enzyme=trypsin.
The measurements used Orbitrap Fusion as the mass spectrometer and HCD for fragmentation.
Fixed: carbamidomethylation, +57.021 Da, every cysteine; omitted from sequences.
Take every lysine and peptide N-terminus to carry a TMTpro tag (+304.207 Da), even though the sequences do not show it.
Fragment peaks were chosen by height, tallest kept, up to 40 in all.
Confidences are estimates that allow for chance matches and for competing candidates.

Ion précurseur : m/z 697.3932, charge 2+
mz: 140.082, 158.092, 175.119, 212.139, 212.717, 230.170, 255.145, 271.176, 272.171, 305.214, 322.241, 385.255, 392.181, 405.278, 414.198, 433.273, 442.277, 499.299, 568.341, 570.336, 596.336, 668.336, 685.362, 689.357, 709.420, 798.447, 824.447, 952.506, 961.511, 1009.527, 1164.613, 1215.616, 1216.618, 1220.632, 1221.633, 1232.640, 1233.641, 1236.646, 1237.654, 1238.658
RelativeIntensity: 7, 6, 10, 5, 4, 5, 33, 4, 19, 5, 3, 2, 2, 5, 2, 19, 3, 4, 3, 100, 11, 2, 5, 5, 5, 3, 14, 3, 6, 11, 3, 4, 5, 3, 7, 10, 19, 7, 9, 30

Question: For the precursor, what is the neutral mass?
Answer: With 1.00728 as the proton mass, (m/z − 1.00728) × 2 = 1392.772 Da.

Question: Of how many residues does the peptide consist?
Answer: Length: 10 residues.

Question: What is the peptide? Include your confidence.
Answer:
1) HGPLDPVAQR, fairly high, 90%

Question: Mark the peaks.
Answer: 570.336 = y5, 824.447 = b5, 596.336 = b3, 175.119 = y1, 158.092 = y1-NH3, 305.214 = whole tag, 685.362 = y6, 709.420 = b4, 499.299 = b2, 798.447 = y7, 442.277 = b1, 952.506 = y9, 668.336 = y6-NH3